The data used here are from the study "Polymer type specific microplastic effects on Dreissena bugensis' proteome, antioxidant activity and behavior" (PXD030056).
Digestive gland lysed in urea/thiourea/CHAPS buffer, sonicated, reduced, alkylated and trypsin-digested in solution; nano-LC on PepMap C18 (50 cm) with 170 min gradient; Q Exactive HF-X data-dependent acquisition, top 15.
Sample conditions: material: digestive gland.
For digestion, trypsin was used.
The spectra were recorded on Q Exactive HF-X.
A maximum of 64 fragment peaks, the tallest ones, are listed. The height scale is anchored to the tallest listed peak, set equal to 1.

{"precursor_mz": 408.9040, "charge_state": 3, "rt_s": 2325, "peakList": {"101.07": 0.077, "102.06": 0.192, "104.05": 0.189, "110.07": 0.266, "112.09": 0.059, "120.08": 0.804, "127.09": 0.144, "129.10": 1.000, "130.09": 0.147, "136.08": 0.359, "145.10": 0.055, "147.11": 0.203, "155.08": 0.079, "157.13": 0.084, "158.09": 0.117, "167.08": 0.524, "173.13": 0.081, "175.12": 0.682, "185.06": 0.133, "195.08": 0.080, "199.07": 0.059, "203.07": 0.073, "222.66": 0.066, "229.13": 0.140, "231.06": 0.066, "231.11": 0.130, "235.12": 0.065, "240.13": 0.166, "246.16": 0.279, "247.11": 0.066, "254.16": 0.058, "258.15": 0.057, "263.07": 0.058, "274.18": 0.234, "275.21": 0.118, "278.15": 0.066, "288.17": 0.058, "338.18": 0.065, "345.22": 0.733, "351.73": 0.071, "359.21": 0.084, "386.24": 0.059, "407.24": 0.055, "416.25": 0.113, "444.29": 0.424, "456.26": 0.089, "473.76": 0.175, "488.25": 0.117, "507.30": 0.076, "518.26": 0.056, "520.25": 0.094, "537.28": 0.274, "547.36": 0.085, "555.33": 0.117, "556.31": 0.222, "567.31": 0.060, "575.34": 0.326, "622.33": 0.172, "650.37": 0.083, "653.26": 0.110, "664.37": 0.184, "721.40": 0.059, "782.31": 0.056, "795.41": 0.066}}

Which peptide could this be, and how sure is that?
LARPHIQAYR [0.99]

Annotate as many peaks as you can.
imm(Q) = 101.07, imm(H) = 110.07, imm(R-NH3) = 112.09, imm(Y) = 136.08, a2 = 157.13, y1-NH3 = 158.09, y1 = 175.12, b5^2 = 288.17, y2 = 338.18, y4-NH3 = 520.25, y4 = 537.28, y9^2 = 556.31, b5 = 575.34, y5 = 650.37

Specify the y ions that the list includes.
y1, y2, y4, y5 and y9.

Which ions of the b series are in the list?
b5.